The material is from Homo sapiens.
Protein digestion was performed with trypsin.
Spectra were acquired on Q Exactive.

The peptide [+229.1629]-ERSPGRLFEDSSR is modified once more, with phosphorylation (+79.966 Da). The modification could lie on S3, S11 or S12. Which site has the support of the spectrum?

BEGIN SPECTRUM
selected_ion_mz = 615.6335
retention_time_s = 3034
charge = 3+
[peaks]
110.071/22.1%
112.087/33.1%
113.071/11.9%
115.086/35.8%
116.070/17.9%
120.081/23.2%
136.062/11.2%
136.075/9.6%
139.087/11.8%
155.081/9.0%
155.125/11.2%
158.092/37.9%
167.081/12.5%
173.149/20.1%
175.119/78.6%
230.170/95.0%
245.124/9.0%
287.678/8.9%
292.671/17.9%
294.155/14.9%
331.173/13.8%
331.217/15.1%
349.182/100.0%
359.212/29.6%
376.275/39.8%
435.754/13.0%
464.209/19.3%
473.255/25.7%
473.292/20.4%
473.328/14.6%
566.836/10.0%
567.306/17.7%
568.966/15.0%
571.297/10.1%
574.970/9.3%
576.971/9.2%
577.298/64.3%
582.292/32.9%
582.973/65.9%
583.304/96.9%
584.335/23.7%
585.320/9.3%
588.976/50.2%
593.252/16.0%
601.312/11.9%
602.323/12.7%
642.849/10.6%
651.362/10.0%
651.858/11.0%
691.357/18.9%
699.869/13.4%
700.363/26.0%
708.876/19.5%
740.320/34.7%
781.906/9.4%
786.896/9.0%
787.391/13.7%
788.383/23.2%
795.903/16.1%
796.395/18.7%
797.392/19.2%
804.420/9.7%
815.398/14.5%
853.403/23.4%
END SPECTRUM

Judged by y3 at 349.182, y10^2+ at 582.292 and y6 at 740.320, the fit is to S3 and not to S11. The observation of y3 at 349.182, y10^2+ at 582.292 and y6 at 740.320 is consistent with S3 and inconsistent with S12. Modified at S3: [+229.1629]-ERS[+79.9663]PGRLFEDSSR.

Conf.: 0.99
Marked peaks: 112.09 -> immonium R-NH3, 120.08 -> immonium F, 158.09 -> y1-NH3, 175.12 -> y1, 230.17 -> whole tag, 245.12 -> y2-NH3, 292.67 -> b3-H3PO4^2+, 331.17 -> y3-H2O, 331.22 -> a1, 349.18 -> y3, 359.21 -> b1, 464.21 -> y4, 582.29 -> y10^2+, 582.97 -> p-H3PO4^3+, 583.30 -> p-H3PO4^3+ isotope, 584.34 -> b3-H3PO4, 593.25 -> y5, 699.87 -> b10-H3PO4^2+, 740.32 -> y6, 786.90 -> b12-H3PO4^2+, 787.39 -> b12-H3PO4^2+ isotope, 853.40 -> y7